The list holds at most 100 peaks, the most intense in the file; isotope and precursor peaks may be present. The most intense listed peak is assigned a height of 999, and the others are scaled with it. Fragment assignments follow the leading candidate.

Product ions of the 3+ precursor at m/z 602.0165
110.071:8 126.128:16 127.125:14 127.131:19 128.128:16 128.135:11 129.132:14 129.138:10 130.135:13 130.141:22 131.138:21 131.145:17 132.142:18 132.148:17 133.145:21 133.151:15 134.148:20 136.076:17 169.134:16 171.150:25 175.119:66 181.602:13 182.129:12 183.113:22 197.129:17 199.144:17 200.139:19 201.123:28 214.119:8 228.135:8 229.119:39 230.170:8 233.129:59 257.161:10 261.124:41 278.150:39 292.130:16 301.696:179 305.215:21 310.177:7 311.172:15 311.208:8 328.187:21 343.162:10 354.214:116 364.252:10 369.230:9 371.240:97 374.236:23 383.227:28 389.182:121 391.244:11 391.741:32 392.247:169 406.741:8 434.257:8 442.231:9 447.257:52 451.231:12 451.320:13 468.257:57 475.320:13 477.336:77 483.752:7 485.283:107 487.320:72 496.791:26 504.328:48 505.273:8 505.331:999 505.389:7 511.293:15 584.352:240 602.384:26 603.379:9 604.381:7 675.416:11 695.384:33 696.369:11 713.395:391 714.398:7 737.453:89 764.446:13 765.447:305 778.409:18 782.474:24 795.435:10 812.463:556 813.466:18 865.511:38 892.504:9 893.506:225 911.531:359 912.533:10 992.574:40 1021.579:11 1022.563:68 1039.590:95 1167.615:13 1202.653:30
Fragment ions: 175.119 [y(1) +R], 371.240 [y(3) +PV], 485.283 [y(4) +N], 584.352 [y(5) +V], 713.395 [y(6) +E], 812.463 [y(7) +V], 911.531 [y(8) +V], 1039.590 [y(9) +Q], 1202.653 [y(10) +Y], 392.247 [b(1) +[TMTpro]-S], 505.331 [b(2) +L], 765.447 [b(4) +PY], 893.506 [b(5) +Q], 992.574 [b(6) +V], 257.161 [y(2)-NH3], 354.214 [y(3)-NH3], 468.257 [y(4)-NH3], 695.384 [y(6)-H2O], 696.369 [y(6)-NH3], 795.435 [y(7)-NH3], 1021.579 [y(9)-H2O], 1022.563 [y(9)-NH3], 511.293 [y(9)-H2O 2+], 487.320 [b(2)-H2O], 364.252 [a(1)], 477.336 [a(2)], 737.453 [a(4)], 865.511 [a(5)], 169.134 [PV-CO internal], 171.150 [VV-CO internal], 197.129 [PV internal], 199.144 [VV internal], 200.139 [QV-CO internal], 201.123 [VE-CO internal], 214.119 [VN internal], 228.135 [QV internal], 229.119 [VE internal], 233.129 [PY-CO internal], 261.124 [PY internal], 292.130 [YQ internal], 310.177 [VVE-H2O internal], 311.172 [VNP internal], 328.187 [VVE internal], 343.162 [EVN internal], 389.182 [PYQ internal], 442.231 [VEVN internal], 136.076 [Y immonium], 305.215 [whole tag], 126.128 [reporter ion], 127.125 [reporter ion], 127.131 [reporter ion], 128.128 [reporter ion], 128.135 [reporter ion], 129.132 [reporter ion], 129.138 [reporter ion], 130.135 [reporter ion], 130.141 [reporter ion], 131.138 [reporter ion], 131.145 [reporter ion], 132.142 [reporter ion], 132.148 [reporter ion], 133.145 [reporter ion], 133.151 [reporter ion], 134.148 [reporter ion], 714.398 [y(6) isotope], 813.466 [y(7) isotope], 912.533 [y(8) isotope]
Peptide call: [TMTpro]-SLPYQVVEVNPVR
Confidence: very strong, 99%
Mods: a TMTpro tag on the N-terminus
Molecular formula: C76[13C]7H135N19[15N]2O23
Error: +3.4 ppm
Intensity explained: 88%
Backbone bonds with an ion: 11 of 12
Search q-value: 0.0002
Protein's organism: Mus musculus
Stretches of unproven order: P11-V12

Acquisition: The biological source of the sample is Mus musculus. Recorded for this sample: multiplex: pooled TMTpro-16plex channels of mixed experimental conditions. Digestion enzyme: trypsin. Acquired on Orbitrap Eclipse with HCD.